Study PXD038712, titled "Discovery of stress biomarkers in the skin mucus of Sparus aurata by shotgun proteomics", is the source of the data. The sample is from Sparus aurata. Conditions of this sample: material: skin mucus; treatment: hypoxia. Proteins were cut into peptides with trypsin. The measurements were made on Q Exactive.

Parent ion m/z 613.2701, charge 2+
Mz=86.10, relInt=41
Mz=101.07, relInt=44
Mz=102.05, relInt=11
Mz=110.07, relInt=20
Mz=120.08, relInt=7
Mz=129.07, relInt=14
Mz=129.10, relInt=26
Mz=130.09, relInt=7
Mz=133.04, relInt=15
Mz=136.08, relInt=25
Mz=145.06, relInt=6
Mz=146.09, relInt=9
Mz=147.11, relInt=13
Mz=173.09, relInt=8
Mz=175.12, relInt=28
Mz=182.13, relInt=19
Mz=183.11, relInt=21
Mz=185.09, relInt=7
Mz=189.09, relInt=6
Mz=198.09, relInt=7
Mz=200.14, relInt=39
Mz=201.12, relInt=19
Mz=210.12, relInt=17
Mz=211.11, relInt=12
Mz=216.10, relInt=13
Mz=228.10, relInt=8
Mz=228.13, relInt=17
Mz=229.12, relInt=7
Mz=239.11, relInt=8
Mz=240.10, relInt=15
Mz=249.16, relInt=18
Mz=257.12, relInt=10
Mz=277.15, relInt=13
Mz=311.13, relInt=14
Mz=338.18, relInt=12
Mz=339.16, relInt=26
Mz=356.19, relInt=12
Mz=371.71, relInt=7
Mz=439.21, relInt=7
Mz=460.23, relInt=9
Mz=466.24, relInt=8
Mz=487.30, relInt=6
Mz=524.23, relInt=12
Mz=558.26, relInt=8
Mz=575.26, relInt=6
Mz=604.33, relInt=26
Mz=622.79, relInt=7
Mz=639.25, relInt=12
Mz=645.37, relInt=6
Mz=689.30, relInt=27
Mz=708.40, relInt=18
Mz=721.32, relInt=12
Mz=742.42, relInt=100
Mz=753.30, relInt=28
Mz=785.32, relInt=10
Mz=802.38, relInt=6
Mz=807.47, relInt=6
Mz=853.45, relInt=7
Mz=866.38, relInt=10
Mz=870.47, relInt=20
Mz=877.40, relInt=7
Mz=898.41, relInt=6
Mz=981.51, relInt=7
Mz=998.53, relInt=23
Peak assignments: imm(L/I) = 86.10; b2 = 145.06; y1 = 175.12; b3-H2O = 228.10; y4-CH4SO = 460.23; y4 = 524.23; y5-CH4SO = 575.26; y5 = 639.25; y6-CH4SO = 689.30; y6 = 753.30; y7-CH4SO = 802.38; y7 = 866.38
Putative peptide: GSTNINDAM[Oxidation]MR
P(correct): 50%
Also possible: GSTNINDAMM[Oxidation]R [50%]
The fragments leave the site open.
Protein match: Inter-alpha-trypsin inhibitor heavy chain H3 (ITIH3, A0A671VC43) | Residues: 372-382 | Observed mass: 1224.526 Da
Likely interfering peptide: QVQQPSAAQLR/2 at m/z 613.34, with b2 = 228.13; b3 = 356.19; y4 = 487.30; y6 = 645.37; y7 = 742.42; y8 = 870.47; y9 = 998.53